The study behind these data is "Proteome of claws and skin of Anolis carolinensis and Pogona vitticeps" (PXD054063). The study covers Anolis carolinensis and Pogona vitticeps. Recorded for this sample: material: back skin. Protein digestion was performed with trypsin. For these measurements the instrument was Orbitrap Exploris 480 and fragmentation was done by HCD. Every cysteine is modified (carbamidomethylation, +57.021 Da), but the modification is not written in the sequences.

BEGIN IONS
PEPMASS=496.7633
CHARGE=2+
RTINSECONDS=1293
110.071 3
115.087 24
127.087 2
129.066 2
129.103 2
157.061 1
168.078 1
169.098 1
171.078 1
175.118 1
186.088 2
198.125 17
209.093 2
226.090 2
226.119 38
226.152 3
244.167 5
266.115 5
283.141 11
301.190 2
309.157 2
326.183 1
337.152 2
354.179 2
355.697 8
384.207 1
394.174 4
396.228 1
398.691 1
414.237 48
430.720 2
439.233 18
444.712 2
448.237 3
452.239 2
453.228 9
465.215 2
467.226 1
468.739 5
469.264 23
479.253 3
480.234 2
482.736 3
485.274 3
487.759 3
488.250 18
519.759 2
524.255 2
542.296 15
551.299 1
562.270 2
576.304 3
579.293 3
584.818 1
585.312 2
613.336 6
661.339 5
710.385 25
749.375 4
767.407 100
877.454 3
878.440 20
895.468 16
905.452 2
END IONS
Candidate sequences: {"PQGPSGAPGPK": "almost certain"}
Mods: none
Calculated monoisotopic mass: 991.5087 Da
Precursor mass error: +3.4 ppm
Protein: Collagen type I alpha 1 chain (COL1A1, G1KDW3)
Protein positions: 406-416
Species: Anolis carolinensis
Peak labels: [(129.066, "internal-GA"), (129.103, "y1-H2O"), (169.098, "internal-AP"), (186.088, "internal-QG"), (198.125, "a2"), (209.093, "b2-NH3"), (226.119, "b2"), (244.167, "y2"), (266.115, "b3-NH3"), (283.141, "b3"), (301.190, "y3"), (355.697, "y8^2"), (384.207, "y9^2"), (439.233, "y10-H2O^2"), (448.237, "y10^2"), (467.226, "b5"), (487.759, "parent-H2O^2"), (488.250, "parent-NH3^2"), (613.336, "y7"), (710.385, "y8"), (767.407, "y9"), (877.454, "y10-H2O"), (878.440, "y10-NH3"), (895.468, "y10")]